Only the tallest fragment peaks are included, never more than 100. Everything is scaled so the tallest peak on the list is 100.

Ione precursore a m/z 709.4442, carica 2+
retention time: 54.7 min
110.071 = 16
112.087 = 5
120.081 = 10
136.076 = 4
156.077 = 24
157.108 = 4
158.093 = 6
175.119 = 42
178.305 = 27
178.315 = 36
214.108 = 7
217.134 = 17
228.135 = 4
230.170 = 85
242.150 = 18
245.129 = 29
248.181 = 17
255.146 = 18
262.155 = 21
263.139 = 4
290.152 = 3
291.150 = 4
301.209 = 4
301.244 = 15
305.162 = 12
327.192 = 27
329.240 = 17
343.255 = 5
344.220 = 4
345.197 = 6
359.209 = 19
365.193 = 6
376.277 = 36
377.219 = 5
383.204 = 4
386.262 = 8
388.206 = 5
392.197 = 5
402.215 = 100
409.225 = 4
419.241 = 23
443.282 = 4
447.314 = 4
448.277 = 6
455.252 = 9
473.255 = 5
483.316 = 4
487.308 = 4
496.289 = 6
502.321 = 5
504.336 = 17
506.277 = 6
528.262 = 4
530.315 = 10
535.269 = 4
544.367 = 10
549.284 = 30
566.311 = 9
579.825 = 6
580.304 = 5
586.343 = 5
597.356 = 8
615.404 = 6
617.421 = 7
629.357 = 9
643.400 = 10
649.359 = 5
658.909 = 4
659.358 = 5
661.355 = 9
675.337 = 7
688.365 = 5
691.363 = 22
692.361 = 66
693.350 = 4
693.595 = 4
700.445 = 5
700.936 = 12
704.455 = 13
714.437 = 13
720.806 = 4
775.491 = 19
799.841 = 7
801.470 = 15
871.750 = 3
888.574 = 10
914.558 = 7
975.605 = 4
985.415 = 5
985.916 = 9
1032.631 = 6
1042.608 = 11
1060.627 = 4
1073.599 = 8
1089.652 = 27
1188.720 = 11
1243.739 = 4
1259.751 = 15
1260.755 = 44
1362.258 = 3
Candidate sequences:
1. (+229.16)-VGGSIASIQK(+229.16) (0.99)
Mods: a TMT 6/10/11-plex tag on the N-terminus and a TMT 6/10/11-plex tag on K10
Elemental formula: C57[13C]8H114N14[15N]2O18
Calculated mass: 1416.8706 Da
Precursor error: +2.3 ppm
Intensity explained: 28%
Bond coverage: 9 of 9
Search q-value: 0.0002
Precursor neutral mass: 1416.874 Da
Residues whose order the peaks leave open: none
Explained peaks: 230.170: whole tag; 301.244: a1+; 329.240: b1+; 376.277: y1+; 386.262: b2+; 443.282: b3+; 487.308: y2-NH3+; 502.321: a4+; 504.336: y2+; 530.315: b4+; 615.404: a5+; 617.421: y3+; 643.400: b5+; 700.445: p-H2O++; 700.936: p-NH3++; 704.455: y4+; 714.437: b6+; 775.491: y5+; 801.470: b7+; 888.574: y6+; 914.558: b8+; 975.605: y7+; 1032.631: y8+; 1042.608: b9+; 1089.652: y9+

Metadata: The sample analysed here came from Arabidopsis thaliana. Recorded for this sample: strain: Col-4; material: seedlings; genotype: wild type; medium: half-strength Murashige and Skoog, 1% sucrose, agar; fraction: 5. Peptides were generated by digestion with trypsin. The fragmentation method was HCD, and the measurements were made on Orbitrap Fusion Lumos.